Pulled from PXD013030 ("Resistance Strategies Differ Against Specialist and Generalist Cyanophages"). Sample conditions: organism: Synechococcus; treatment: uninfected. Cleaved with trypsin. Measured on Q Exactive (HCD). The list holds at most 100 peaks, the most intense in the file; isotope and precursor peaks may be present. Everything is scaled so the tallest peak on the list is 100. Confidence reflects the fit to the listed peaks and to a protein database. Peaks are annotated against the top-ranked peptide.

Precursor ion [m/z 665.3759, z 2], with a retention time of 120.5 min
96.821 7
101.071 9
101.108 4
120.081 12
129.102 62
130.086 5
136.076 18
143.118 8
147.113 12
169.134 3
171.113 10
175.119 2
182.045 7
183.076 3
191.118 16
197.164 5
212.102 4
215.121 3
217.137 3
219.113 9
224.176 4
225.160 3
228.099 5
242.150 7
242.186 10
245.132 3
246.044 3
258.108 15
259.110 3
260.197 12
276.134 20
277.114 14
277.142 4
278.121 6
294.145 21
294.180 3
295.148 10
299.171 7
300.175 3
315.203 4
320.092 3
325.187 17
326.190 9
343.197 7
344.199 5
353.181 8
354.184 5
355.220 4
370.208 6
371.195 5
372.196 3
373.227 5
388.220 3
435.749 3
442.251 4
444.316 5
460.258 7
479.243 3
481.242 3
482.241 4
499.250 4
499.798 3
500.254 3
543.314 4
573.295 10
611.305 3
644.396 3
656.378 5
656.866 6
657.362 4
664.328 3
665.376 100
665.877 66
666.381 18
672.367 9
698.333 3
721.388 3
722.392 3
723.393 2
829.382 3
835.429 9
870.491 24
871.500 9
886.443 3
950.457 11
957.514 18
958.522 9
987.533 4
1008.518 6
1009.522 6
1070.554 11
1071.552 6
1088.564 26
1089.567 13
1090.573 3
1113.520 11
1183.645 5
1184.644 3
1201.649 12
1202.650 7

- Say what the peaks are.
  147.113 y1 +K | 260.197 y2 +L | 444.316 y4 +AI | 644.396 y6 +AE | 870.491 y8 +PE | 435.749 y8++ | 1088.564 y10 +MS | 1201.649 y11 +L | 242.186 b2 +KL | 373.227 b3 +M | 460.258 b4 +S | 479.243 b9++ | 1070.554 b10 +I | 1183.645 b11 +L | 129.102 y1-H2O | 130.086 y1-NH3 | 224.176 b2-H2O | 225.160 b2-NH3 | 355.220 b3-H2O | 442.251 b4-H2O | 101.108 a1 | 656.866 p-NH3++ | 665.376 p++ | 611.305 internal PEAEAI | 657.362 p-NH3++ iso1 | 665.877 p++ iso1 | 666.381 p++ iso2 | 871.500 y8 iso1 | 1071.552 b10 iso1 | 1089.567 y10 iso1 | 1090.573 y10 iso2 | 1184.644 b11 iso1 | 1202.650 y11 iso1

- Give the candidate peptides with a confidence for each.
  * KLMSPEAEAILK (confidence 0.99)

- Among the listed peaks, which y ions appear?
  y1, y2, y4, y6, y8, y10 and y11.

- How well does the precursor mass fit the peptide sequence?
  Calculated m/z 665.3760 implies an error of -0.1 ppm.